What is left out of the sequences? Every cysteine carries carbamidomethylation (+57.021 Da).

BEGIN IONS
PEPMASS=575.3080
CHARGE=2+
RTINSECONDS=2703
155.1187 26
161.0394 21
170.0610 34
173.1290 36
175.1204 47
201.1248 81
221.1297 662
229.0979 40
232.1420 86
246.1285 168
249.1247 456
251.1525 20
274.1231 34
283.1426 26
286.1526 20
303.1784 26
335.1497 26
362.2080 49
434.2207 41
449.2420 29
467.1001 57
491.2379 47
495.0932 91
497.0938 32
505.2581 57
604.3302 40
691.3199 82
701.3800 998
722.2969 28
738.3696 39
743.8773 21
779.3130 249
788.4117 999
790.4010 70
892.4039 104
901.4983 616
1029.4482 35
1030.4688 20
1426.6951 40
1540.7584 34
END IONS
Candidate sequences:
- TFISPIK[+27.9949]CR (probable, 90%)
Bond coverage: 7 of 8
From protein: Complement C3 (C3, P01024)
Residues: 1583-1591
Species: Homo sapiens
Neutral mass: 1148.601 Da
Residues whose order the peaks leave open: T1-F2
Matched peaks: 175.12 (y1+) | 335.15 (y2+) | 491.24 (y3+) | 604.33 (y4+) | 701.38 (y5+) | 788.41 (y6+) | 901.50 (y7+) | 249.12 (b2+) | 362.21 (b3+) | 449.24 (b4+) | 221.13 (a2+) | 173.13 (int(IS-CO)) | 201.12 (int(IS))

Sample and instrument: The biological material was derived from Homo sapiens. Recorded for this sample: material: laser-microdissected glomeruli (FFPE kidney biopsy); clinical group: dense deposit disease. Proteolysis: trypsin.